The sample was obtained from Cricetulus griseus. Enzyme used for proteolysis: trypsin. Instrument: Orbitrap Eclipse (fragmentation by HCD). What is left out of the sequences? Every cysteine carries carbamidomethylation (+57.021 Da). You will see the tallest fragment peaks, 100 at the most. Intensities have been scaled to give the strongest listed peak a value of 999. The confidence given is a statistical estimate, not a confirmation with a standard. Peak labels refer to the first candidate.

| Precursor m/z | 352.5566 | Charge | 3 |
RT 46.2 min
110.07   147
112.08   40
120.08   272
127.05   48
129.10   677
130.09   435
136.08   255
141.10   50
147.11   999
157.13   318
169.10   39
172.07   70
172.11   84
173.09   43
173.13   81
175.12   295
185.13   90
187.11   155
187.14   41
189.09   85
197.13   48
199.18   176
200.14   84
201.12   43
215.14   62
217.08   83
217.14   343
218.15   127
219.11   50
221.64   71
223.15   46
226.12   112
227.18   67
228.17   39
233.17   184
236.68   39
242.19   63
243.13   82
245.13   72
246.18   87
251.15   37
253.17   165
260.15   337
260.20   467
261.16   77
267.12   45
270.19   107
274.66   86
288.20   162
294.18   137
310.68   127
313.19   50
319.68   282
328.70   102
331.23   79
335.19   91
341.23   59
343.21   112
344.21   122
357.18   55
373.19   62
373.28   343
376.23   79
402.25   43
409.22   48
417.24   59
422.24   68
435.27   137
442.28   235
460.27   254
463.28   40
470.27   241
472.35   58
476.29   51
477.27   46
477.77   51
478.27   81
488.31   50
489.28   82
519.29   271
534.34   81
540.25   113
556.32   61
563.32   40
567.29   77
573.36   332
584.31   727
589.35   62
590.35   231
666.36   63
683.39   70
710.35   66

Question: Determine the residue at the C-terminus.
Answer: Residue: lysine (K).

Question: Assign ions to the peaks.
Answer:
  129.10 y1-H2O
  130.09 y1-NH3
  147.11 y1
  187.14 y3^2+
  236.68 y4^2+
  242.19 y2-H2O
  253.17 b2-NH3
  260.20 y2
  270.19 b2
  341.23 b3
  373.28 y3
  442.28 a4
  463.28 y8-NH3^2+
  470.27 b4
  472.35 y4
  556.32 a5
  567.29 b5-NH3
  584.31 b5
  666.36 b6-NH3
  683.39 b6

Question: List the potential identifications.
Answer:
  LRAENVLLK (0.99)

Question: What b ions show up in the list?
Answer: b2, b3, b4, b5 and b6.